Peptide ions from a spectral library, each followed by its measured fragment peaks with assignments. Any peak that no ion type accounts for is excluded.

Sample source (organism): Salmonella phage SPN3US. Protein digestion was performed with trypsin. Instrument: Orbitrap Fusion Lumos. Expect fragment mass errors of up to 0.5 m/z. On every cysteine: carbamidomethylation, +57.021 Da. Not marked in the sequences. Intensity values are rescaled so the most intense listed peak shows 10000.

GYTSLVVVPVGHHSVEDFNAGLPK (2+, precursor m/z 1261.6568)
m/z: 147.1 Int.: 1019 <y1>
m/z: 226.1 Int.: 1011 <y2-H2O>
m/z: 244.1 Int.: 10000 <y2>
m/z: 322.2 Int.: 1054 <b3>
m/z: 391.2 Int.: 2949 <b4-H2O>
m/z: 414.3 Int.: 1755 <y4>
m/z: 485.4 Int.: 1847 <y5>
m/z: 494.3 Int.: 1262 <a5>
m/z: 504.2 Int.: 3567 <b5-H2O>
m/z: 522.2 Int.: 2690 <b5>
m/z: 593.3 Int.: 1741 <a6>
m/z: 603.3 Int.: 4412 <b6-H2O>
m/z: 621.3 Int.: 4714 <b6>
m/z: 692.5 Int.: 1642 <a7>
m/z: 702.3 Int.: 2114 <b7-H2O>
m/z: 720.5 Int.: 3052 <b7>
m/z: 746.4 Int.: 1862 <y7>
m/z: 801.4 Int.: 1147 <b8-H2O>
m/z: 819.5 Int.: 1257 <b8>
m/z: 852.5 Int.: 4353 <y16++>
m/z: 902.0 Int.: 1511 <y17++>
m/z: 951.4 Int.: 1322 <y18++>
m/z: 1176.6 Int.: 1178 <y11>
m/z: 1313.6 Int.: 1152 <y12>
Posterior probability: 99%